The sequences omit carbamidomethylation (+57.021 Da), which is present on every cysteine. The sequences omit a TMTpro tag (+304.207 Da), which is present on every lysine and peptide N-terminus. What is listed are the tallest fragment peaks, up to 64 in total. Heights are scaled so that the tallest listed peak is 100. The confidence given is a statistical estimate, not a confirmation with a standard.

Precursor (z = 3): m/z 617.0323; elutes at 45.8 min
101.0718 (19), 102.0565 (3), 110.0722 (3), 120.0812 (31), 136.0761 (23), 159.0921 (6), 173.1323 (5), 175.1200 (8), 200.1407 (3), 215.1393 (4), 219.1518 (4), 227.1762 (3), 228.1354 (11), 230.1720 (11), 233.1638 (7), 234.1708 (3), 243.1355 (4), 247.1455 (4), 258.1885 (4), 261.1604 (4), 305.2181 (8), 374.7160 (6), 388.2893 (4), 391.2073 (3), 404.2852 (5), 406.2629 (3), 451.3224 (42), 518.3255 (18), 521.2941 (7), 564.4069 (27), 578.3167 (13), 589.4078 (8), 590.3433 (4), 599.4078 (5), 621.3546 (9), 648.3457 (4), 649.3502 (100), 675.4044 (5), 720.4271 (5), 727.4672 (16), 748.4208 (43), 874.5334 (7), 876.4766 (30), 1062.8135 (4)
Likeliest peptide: TDGAVQVFYIK - confident, 99%
Modifications: only the fixed ones
Molecular formula: C74[13C]14H139N15[15N]4O23
Theoretical neutral mass: 1848.0642 Da
Error: +5.9 ppm
Share of listed intensity explained: 76%
Bonds covered: 10 of 10
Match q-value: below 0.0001
From protein: Plexin-C1 (Plxnc1, Q9QZC2)
Fragment ions:
649.3502 → b4
748.4208 → b5
451.3224 → y1
120.0812 → immonium F
876.4766 → b6
564.4069 → y2
136.0761 → immonium Y
101.0718 → immonium Q
727.4672 → y3
578.3167 → b3
228.1354 → VQ internal
621.3546 → a4
305.2181 → intact tag
874.5334 → y4
521.2941 → b2
720.4271 → a5
219.1518 → VF-CO internal
247.1455 → VF internal
406.2629 → b1
200.1407 → VQ-CO internal

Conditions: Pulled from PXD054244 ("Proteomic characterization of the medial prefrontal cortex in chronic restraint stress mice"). Sample organism: Mus musculus. Sample details: material: medial prefrontal cortex. The protein sample was treated with trypsin for digestion. Data acquired on Orbitrap Fusion Lumos.